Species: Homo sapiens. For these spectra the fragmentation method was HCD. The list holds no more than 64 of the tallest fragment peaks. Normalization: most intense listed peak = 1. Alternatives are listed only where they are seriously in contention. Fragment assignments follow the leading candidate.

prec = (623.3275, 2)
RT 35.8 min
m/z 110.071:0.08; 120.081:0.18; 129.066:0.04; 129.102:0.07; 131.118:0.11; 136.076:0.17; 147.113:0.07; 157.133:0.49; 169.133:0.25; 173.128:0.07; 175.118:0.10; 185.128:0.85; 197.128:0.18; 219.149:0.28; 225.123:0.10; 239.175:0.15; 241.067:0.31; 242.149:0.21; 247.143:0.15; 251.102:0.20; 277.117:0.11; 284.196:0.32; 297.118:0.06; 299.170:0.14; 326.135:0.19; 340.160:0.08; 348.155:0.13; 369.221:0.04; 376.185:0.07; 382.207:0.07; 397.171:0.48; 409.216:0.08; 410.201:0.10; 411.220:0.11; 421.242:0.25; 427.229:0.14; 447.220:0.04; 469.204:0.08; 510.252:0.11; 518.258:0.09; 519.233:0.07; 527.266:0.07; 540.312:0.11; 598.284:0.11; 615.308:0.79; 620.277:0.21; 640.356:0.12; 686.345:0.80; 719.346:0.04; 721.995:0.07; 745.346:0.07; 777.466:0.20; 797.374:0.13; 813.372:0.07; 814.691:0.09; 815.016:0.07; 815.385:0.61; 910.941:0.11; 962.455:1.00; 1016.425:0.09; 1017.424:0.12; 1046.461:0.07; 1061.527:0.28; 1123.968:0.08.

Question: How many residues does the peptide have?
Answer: The peptide has 11 residues.

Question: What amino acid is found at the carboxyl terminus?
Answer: That is lysine (K).

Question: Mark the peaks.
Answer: 147.113 y1, 518.258 y4, 615.308 y5, 686.345 y6, 815.385 y7, 962.455 y8, 1061.527 y9, 185.128 b2, 284.196 b3, 129.102 y1-18, 598.284 y5-17, 797.374 y7-18, 157.133 a2, 219.149 int. VF-28, 247.143 int. VF, 277.117 int. FE, 340.160 int. PNQ, 348.155 int. FEA, 376.185 int. VFE, 447.220 int. VFEA, 469.204 int. PNQE, 120.081 Imm-F

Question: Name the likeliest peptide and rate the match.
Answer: ALVFEAPNQEK
Chance of being right: 0.99

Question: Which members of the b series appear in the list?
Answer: b2 and b3.

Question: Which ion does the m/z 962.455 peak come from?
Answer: m/z 962.455 is y8: the last 8 residues (FEAPNQEK), charge 1+.

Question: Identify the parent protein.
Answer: Proliferating cell nuclear antigen (PCNA, P12004), residues 100 to 110.

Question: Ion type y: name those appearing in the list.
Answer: y1, y4, y5, y6, y7, y8 and y9.